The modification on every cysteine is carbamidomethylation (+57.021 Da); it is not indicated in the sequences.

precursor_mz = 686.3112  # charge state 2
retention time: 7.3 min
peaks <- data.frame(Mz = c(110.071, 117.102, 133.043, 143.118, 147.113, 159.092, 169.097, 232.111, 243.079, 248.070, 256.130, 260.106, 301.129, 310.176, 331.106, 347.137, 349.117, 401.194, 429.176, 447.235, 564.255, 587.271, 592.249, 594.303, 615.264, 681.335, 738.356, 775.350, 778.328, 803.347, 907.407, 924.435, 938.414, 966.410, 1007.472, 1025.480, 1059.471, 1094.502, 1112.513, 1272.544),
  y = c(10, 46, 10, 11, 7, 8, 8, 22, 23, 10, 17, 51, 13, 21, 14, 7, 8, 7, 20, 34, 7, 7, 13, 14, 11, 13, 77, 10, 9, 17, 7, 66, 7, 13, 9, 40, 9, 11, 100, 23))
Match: VCSTWGSFHYK, 99%
Mods: only the fixed ones
Monoisotopic mass: 1370.6078 Da
Precursor error: +0.1 ppm
Fragment annotation: 110.071 is imm H, 133.043 is imm C(cam), 147.113 is y1, 159.092 is imm W, 232.111 is a2, 248.070 is internal CS, 260.106 is b2, 301.129 is internal HY, 310.176 is y2, 331.106 is internal CST-H2O, 347.137 is b3, 349.117 is internal CST, 447.235 is y3, 594.303 is y4, 681.335 is y5, 738.356 is y6, 907.407 is y7-NH3, 924.435 is y7, 1007.472 is y8-H2O, 1025.480 is y8, 1094.502 is y9-H2O, 1112.513 is y9, 1272.544 is y10

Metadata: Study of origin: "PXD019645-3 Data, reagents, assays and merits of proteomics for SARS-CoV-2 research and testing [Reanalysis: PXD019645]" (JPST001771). Conditions of this sample: material: cells. Proteins were proteolysed with trypsin. Acquisition was done on Orbitrap Fusion Lumos.